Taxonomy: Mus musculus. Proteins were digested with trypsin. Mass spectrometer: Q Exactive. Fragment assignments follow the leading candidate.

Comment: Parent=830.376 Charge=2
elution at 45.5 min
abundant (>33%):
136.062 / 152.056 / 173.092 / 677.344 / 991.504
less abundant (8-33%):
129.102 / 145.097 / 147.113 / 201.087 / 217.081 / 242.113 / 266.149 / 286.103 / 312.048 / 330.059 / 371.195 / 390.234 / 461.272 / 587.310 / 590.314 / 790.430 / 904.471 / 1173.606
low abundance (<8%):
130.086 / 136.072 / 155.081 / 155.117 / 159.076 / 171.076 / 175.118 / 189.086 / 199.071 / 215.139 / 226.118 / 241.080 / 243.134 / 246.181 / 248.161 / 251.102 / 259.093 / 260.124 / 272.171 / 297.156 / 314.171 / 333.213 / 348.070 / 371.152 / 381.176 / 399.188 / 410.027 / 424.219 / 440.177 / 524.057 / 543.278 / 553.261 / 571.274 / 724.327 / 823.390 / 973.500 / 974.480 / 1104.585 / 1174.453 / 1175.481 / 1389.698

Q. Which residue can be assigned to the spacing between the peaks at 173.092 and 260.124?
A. The interval measures 87.032 and matches serine (S), residue mass 87.032.

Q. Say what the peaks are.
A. 147.11 y1, 246.18 y2, 333.21 y3, 390.23 y4, 461.27 y5, 590.31 y6, 677.34 y7, 790.43 y8, 904.47 y9, 991.50 y10, 1104.59 y11, 173.09 b2, 260.12 b3, 129.10 y1-H2O, 130.09 y1-NH3, 973.50 y10-H2O, 974.48 y10-NH3, 1173.61 y12-H3PO4, 587.31 y12-H3PO4^2, 155.08 b2-H2O, 242.11 b3-H2O, 371.15 b4-H2O, 571.27 b6-H3PO4, 145.10 a2, 159.08 int. AS, 189.09 int. SE-CO, 199.07 int. SE-H2O, 201.09 int. EA, 217.08 int. SE

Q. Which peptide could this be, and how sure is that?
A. TASES[Phospho]ISNLSEAGSVK 98%

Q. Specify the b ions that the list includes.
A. b2 and b3.

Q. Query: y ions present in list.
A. y1, y2, y3, y4, y5, y6, y7, y8, y9, y10 and y11.

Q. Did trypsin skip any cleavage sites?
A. There are none.